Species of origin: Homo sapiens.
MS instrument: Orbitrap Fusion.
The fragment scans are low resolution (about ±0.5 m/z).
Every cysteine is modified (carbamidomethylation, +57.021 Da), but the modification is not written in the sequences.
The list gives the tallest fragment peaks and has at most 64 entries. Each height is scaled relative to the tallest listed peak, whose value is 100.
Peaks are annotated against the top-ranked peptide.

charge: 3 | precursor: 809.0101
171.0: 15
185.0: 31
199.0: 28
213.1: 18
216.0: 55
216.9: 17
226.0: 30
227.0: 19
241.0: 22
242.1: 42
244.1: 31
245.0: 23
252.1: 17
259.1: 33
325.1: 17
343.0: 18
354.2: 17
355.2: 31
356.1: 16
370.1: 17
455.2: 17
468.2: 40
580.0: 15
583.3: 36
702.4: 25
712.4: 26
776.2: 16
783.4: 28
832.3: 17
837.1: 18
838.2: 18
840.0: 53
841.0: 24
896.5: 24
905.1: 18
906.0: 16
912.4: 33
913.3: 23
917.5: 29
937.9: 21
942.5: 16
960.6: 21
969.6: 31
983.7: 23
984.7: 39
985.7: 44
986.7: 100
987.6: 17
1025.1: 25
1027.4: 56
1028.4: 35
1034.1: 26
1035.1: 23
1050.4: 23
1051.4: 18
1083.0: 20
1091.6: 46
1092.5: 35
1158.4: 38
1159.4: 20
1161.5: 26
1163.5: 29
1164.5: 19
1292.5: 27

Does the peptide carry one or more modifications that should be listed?
Yes. Modification(s): a heavy SILAC label on K11 and a heavy SILAC label on R20.

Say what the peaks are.
185.0 [y1] | 242.1 [y2] | 355.2 [y3] | 468.2 [y4] | 583.3 [y5] | 712.4 [y6] | 783.4 [y7] | 912.4 [y8] | 1027.4 [y9] | 1163.5 [y10] | 1292.5 [y11] | 776.2 [y13++] | 905.1 [y15++] | 969.6 [y16++] | 1034.1 [y17++] | 1091.6 [y18++] | 244.1 [b2] | 702.4 [y12-H2O++] | 226.0 [b2-H2O] | 216.0 [a2] | 913.3 [y8 isotope] | 1028.4 [y9 isotope] | 1164.5 [y10 isotope]

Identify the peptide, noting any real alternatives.
1) NEDEEEEEEEK[Label:13C(6)15N(2)]DEAEDLLGR[Label:13C(6)15N(4)] (confidence 99%)

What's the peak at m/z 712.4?
The signal at m/z 712.4 is annotated y6: the last 6 residues (EDLLGR), charge 1+.

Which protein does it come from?
FACT complex subunit SPT16 (SUPT16H, Q9Y5B9), residues 434 to 453.

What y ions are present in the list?
y1, y2, y3, y4, y5, y6, y7, y8, y9, y10, y11, y13, y15, y16, y17 and y18.

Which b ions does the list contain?
b2.